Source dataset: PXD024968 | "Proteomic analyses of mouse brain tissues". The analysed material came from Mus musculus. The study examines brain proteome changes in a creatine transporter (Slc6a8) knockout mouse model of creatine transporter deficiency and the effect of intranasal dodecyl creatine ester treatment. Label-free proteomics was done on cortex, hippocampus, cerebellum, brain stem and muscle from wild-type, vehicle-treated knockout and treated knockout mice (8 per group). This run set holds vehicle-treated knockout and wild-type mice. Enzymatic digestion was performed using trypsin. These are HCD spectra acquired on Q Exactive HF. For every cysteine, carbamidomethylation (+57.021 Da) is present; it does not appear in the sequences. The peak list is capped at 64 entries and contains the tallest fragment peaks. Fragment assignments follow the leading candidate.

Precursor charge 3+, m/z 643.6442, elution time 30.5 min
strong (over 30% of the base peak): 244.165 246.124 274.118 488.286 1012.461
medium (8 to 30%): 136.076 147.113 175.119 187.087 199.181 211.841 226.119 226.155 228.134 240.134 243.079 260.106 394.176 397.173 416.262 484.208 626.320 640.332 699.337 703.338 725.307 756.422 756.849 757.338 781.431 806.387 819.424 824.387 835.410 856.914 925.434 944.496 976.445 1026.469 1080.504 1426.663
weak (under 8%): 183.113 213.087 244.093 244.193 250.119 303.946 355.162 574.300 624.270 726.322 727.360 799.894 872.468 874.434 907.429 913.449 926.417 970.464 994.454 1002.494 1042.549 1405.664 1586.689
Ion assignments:
147.11 → y1
244.17 → y2
640.33 → y6
727.36 → y7
874.43 → y8
799.89 → y16++
835.41 → y17++
260.11 → b2
226.16 → y2-H2O
226.12 → int AGP
397.17 → int PPSD
Proposed peptides:
- VCAENAAGPGKFSPPSDPK (prob. 90%)
PTMs: only the fixed ones; Elemental formula: C83H129N23O28S; Calculated mass: 1927.9098 Da; Intensity explained: 26%; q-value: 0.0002; Precursor neutral mass: 1927.911 Da
Likely interfering peptide: SWSTVTTECSK, 2+, precursor 643.29. Ions: b2 274.12, y3 394.18, y7 824.39, y8 925.43, y9 1012.46